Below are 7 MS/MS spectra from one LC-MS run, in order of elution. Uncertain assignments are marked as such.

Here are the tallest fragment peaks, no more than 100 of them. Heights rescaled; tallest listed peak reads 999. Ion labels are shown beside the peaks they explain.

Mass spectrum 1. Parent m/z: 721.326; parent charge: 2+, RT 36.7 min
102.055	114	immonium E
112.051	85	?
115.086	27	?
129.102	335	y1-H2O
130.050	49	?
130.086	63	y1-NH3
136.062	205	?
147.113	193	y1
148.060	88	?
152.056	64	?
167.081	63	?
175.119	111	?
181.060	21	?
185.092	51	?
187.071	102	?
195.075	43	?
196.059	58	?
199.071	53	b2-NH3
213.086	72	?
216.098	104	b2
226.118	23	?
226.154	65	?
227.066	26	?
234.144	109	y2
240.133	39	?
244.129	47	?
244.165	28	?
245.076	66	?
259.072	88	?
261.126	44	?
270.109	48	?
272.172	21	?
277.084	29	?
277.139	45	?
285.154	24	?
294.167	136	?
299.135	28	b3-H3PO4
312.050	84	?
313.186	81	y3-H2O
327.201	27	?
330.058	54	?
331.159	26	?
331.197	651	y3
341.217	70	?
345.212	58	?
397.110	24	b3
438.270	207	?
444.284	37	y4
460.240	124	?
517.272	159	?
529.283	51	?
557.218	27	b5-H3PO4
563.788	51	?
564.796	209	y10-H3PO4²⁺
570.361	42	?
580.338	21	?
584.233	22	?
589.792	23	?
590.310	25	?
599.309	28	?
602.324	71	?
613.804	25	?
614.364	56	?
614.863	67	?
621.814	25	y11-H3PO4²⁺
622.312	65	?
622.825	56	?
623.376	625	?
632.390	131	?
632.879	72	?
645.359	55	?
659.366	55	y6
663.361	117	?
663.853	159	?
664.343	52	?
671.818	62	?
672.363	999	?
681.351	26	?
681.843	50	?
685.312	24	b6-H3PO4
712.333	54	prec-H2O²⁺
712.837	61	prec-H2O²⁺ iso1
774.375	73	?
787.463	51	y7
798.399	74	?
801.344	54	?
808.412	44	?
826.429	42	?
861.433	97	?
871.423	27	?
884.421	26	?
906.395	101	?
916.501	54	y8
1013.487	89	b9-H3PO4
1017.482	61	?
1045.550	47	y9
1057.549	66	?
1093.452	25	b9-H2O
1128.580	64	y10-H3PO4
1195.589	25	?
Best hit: TNT[Phospho]EEKNTLPSK (very likely, 90%)
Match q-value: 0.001

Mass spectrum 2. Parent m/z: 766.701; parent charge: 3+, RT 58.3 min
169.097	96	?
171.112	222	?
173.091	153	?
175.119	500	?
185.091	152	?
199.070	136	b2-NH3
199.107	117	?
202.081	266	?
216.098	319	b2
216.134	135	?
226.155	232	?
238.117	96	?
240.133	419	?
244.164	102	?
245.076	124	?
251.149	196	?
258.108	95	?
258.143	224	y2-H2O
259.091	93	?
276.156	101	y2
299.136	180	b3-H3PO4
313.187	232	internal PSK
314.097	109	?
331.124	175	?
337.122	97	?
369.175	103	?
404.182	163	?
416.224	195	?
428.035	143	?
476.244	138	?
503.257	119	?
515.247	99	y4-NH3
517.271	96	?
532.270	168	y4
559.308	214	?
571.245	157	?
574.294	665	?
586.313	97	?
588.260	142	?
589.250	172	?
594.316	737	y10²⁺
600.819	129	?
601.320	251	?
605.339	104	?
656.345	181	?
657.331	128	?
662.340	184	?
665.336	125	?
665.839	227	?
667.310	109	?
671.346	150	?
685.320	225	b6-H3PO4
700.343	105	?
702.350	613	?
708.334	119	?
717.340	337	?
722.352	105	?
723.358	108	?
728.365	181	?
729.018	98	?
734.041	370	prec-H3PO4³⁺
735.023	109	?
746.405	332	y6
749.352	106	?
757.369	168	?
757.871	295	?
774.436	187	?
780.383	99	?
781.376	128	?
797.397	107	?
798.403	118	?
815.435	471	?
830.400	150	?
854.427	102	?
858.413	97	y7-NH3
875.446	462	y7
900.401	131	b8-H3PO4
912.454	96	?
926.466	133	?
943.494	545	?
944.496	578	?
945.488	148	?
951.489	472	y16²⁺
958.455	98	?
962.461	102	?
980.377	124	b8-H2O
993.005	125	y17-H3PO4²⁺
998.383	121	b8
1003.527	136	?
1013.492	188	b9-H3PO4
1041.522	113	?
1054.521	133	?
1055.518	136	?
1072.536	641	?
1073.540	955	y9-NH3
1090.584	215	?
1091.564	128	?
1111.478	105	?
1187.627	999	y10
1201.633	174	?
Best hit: TNT[Phospho]EEKNTLPSKETIQQEK (very likely, 95%)
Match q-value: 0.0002
Probably mixed in: SNEKEQLQGLNDR, charge 2, m/z 765.88; its peaks: y1 at 175.119, b2 at 202.081, b3 at 331.124, y4 at 517.271, y5 at 574.294, b5 at 588.260, y6 at 702.350, y7 at 815.435, y8 at 943.494, y9 at 1072.536

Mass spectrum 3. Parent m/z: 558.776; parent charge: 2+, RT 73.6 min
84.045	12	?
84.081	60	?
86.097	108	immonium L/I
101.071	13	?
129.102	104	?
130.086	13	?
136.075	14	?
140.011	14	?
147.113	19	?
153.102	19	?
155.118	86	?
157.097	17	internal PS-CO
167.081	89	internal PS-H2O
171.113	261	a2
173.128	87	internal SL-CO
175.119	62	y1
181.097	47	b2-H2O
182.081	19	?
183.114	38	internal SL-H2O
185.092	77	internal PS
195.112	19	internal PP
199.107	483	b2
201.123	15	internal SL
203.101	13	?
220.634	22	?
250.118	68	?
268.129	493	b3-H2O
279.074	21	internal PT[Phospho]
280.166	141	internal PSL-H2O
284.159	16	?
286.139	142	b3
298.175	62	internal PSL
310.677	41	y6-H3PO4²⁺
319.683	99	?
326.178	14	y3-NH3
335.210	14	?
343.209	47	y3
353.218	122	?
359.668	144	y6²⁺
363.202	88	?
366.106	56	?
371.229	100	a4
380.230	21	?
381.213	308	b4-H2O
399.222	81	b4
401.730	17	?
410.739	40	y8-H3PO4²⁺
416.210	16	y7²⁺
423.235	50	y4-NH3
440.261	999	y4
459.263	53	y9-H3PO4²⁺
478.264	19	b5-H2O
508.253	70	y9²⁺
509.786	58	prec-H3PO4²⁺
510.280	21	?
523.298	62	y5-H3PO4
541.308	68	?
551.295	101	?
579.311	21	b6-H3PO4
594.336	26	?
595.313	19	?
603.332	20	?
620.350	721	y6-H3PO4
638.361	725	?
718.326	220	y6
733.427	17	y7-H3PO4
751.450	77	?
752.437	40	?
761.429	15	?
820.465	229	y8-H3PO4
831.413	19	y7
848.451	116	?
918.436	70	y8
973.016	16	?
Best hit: TPSLPT[Phospho]PPAR (near certain, 98%)
From protein: Microtubule-associated protein tau (MAPT, P57786); Residues: 230-239; Taxon: Macaca mulatta

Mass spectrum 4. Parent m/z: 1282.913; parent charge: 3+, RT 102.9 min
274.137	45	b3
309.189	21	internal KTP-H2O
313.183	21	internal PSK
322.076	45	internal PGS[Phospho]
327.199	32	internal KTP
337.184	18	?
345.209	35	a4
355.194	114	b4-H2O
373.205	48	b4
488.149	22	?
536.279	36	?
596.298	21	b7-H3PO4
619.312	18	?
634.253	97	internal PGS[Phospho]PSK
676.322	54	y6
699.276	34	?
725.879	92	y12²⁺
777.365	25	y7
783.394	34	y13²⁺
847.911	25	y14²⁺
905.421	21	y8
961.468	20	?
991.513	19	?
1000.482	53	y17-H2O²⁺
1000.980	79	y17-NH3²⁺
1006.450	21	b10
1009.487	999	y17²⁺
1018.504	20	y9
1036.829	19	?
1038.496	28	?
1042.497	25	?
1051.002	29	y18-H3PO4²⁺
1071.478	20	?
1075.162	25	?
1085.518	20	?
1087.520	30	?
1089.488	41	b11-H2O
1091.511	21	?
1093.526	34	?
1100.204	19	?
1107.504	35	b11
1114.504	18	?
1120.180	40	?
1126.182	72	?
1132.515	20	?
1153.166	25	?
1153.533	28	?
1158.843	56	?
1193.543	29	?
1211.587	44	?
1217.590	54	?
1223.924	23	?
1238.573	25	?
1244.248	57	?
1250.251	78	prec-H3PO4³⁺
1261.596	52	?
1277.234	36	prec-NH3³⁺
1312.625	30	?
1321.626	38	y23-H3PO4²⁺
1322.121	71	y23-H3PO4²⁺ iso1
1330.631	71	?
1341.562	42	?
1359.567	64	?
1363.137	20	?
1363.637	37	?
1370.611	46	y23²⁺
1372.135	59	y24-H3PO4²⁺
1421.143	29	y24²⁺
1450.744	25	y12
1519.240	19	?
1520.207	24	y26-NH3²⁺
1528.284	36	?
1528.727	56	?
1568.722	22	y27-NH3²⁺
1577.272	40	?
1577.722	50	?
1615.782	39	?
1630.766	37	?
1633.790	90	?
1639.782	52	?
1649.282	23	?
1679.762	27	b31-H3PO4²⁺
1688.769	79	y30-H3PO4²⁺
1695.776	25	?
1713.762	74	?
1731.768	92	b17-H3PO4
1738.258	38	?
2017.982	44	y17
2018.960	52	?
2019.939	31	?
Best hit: ATTVPGS[Phospho]PSKTPEEVST[Phospho]PPEEDRLYLQTPTSSER (likely, 75%) or ATTVPGSPS[Phospho]KTPEEVST[Phospho]PPEEDRLYLQTPTSSER (long shot, 10%)

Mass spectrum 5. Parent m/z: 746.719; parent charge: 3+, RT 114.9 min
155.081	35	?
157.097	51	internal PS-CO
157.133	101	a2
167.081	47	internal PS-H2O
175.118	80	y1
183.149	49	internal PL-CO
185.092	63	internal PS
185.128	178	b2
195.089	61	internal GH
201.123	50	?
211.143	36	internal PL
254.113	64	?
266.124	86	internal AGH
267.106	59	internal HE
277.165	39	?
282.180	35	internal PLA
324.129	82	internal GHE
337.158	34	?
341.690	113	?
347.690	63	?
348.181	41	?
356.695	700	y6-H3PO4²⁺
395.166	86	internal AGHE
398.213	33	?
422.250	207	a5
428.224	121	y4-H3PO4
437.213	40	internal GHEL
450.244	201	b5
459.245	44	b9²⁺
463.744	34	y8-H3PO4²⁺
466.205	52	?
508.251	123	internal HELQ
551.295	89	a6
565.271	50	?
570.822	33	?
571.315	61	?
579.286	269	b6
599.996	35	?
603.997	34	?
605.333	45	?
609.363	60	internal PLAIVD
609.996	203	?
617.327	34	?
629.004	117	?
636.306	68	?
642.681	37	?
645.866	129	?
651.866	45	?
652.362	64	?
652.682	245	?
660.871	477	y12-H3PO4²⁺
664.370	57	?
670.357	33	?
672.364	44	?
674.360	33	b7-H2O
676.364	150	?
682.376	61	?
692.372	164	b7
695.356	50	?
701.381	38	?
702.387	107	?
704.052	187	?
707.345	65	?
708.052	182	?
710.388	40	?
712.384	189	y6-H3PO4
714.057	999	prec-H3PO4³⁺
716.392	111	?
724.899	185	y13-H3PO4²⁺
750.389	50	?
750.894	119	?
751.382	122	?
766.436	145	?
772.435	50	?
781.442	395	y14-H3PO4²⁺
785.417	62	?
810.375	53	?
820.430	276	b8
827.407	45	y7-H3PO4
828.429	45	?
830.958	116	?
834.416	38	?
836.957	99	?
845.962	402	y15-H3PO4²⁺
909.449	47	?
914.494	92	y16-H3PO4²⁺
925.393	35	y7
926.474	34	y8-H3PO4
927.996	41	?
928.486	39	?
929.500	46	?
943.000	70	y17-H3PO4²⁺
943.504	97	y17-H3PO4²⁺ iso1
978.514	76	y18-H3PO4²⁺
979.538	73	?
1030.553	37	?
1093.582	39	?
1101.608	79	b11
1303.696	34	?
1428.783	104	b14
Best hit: LAAGHELQPLAIVDQRPSS[Phospho]R (toss-up, 50%) or LAAGHELQPLAIVDQRPS[Phospho]SR (toss-up, 50%)
From protein: Gap junction protein (GJA1, F7C314); Residues: 347-366; Taxon: Macaca mulatta

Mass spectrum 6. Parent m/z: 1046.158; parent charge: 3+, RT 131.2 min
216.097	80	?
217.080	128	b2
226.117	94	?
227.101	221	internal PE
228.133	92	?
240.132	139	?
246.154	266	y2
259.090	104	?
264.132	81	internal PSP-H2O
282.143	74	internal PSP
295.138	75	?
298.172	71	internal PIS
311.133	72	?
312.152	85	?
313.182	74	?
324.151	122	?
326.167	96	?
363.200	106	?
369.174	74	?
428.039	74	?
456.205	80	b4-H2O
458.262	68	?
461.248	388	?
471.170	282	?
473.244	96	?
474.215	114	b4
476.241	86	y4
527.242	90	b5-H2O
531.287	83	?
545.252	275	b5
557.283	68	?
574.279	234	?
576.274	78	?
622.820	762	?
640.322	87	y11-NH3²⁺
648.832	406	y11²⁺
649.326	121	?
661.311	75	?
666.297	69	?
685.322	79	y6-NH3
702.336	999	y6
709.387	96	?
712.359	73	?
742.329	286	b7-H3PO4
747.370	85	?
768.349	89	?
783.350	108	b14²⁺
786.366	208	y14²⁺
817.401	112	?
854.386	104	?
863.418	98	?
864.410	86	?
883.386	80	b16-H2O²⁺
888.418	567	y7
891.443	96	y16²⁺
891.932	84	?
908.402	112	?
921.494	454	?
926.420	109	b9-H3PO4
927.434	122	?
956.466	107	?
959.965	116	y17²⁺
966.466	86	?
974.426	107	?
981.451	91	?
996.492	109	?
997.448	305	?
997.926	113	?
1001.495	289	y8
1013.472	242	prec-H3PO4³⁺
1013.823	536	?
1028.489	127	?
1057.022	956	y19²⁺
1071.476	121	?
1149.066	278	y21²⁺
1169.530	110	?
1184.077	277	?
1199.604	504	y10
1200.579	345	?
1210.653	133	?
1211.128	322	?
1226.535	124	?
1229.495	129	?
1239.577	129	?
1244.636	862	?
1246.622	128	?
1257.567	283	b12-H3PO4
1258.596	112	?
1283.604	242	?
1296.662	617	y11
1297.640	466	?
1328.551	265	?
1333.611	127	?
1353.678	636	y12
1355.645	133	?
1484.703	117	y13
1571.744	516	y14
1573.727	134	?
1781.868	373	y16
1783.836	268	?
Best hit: SEKEAQS[Phospho]PSPPHPISMGPPTLWPETEAR (very likely, 95%)
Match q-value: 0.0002

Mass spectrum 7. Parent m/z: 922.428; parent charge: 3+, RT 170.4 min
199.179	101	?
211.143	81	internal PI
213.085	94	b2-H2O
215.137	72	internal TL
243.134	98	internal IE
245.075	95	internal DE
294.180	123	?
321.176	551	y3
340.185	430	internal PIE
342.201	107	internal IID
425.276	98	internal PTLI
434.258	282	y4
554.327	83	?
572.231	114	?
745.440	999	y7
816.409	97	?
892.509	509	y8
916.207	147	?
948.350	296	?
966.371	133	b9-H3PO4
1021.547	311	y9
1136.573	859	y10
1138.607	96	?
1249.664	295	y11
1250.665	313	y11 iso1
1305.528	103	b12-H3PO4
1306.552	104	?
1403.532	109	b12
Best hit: ETETFSDSS[Phospho]PIEIIDEFPTLISSK (toss-up, 45%) or ETETFSDS[Phospho]SPIEIIDEFPTLISSK (long shot, 15%) or ETETFS[Phospho]DSSPIEIIDEFPTLISSK (long shot, 10%) or ETET[Phospho]FSDSSPIEIIDEFPTLISSK (long shot, 10%)

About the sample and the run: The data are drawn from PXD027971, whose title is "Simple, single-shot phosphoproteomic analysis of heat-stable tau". Species listed for the study: Macaca mulatta and Rattus norvegicus. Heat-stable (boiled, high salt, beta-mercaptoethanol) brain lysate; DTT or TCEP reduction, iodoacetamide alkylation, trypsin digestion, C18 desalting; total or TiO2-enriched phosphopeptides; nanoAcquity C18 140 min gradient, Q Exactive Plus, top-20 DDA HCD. Experimental condition: material: dorsolateral prefrontal cortex; time: 25.3 years of age; age group: aged; extract: heat-stable fraction, TiO2 phosphopeptide enrichment. The digest was prepared with trypsin.